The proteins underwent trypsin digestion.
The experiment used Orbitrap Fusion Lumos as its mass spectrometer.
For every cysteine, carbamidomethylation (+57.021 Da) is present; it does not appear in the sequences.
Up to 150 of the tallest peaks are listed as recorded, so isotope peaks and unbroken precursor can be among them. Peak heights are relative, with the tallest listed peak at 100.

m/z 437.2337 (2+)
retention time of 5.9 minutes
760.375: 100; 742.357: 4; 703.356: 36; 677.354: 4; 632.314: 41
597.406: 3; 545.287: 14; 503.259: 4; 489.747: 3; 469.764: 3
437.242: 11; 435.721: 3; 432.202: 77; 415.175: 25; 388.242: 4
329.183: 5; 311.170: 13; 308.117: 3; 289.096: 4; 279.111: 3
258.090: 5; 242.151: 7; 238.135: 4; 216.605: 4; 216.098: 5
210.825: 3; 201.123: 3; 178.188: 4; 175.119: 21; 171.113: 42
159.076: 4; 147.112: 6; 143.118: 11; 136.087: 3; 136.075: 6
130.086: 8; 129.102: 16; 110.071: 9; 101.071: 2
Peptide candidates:
1) LGASIPCR (99%)
Modified residues: only the fixed ones | Elemental formula: C36H64N12O11S | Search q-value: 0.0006 | Observed mass: 872.453 Da
Ions assigned: 143.118 is a_2; 159.076 is internal AS; 171.113 is b_2; 175.119 is y_1; 201.123 is internal SI; 216.098 is internal GAS; 242.151 is b_3; 258.090 is internal PC; 311.170 is b_4-H2O; 329.183 is b_4; 415.175 is y_3-NH3; 432.202 is y_3; 545.287 is y_4; 632.314 is y_5; 703.356 is y_6; 760.375 is y_7